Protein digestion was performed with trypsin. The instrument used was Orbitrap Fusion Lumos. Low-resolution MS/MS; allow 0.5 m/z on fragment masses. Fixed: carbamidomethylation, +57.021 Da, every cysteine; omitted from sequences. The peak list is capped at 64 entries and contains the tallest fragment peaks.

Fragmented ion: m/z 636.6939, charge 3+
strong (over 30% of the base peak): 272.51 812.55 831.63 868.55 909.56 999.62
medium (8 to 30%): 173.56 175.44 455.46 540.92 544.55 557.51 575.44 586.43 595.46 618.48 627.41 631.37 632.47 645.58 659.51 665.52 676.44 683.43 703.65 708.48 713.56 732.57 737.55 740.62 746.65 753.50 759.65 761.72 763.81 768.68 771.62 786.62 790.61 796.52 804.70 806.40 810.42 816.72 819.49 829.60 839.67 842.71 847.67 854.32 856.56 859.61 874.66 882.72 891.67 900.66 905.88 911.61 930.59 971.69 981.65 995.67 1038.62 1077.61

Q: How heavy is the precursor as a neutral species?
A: Neutral mass: 1907.060 Da; formula: (m/z − 1.00728) × 3.

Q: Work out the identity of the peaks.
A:
  272.51 y2 +PR
  812.55 y7
  909.56 y8 +P
  455.46 y8++
  1077.61 y10 +PA
  645.58 b5
  732.57 b6 +S
  831.63 b7 +V
  999.62 b9 +PA
  761.72 b14++
  981.65 b9-H2O

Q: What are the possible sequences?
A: KKIQFSVPAPPSQLDPR (fairly confident, 95%)

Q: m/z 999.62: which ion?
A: What appears at m/z 999.62 is b9, namely the first 9 residues (KKIQFSVPA), charge 1+.